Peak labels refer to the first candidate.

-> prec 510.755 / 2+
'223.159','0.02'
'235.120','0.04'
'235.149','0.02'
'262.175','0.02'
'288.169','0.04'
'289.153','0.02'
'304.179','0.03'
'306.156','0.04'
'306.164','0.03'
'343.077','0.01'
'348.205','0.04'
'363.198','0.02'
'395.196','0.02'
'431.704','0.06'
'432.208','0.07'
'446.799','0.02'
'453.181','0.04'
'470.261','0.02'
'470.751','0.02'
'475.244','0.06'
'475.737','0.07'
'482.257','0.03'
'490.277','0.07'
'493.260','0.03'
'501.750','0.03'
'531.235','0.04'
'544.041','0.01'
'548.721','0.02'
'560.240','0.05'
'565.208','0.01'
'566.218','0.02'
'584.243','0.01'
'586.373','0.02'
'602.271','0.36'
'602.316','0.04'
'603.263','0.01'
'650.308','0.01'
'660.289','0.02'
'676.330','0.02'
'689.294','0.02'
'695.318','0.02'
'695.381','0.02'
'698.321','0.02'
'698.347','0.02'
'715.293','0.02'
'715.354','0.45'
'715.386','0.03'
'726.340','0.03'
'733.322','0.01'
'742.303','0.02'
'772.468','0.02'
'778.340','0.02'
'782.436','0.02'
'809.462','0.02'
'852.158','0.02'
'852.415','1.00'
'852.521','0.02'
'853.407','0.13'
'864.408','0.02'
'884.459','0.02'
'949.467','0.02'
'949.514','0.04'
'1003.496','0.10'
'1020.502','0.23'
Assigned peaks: 235.120: internal PH | 306.156: b3 | 348.205: internal PHL | 490.277: b5 | 501.750: precursor-H2O^2 | 531.235: y3 | 602.271: y4 | 698.321: y5-NH3 | 715.293: b6-H2O | 715.354: y5 | 852.415: y6 | 949.467: y7 | 1020.502: precursor
First choice: APHLAY[+79.9663]LR
Confidence in the match: confident, 99%
PTMs: phosphorylation on Y6 | Cleavages seen: 5 of 7 | Protein: Acetyl-CoA acetyltransferase, cytosolic (ACAT2, Q9BWD1) | Location: 125-132 | Precursor neutral mass: 1019.495 Da | Order not shown by the fragments: Y6-R8

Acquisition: Sampled organism(s): Homo sapiens. Conditions of this sample: strain: HEK293T; material: cell lysate; extract: TiO2 phosphopeptide enrichment. Protein digestion was performed with trypsin.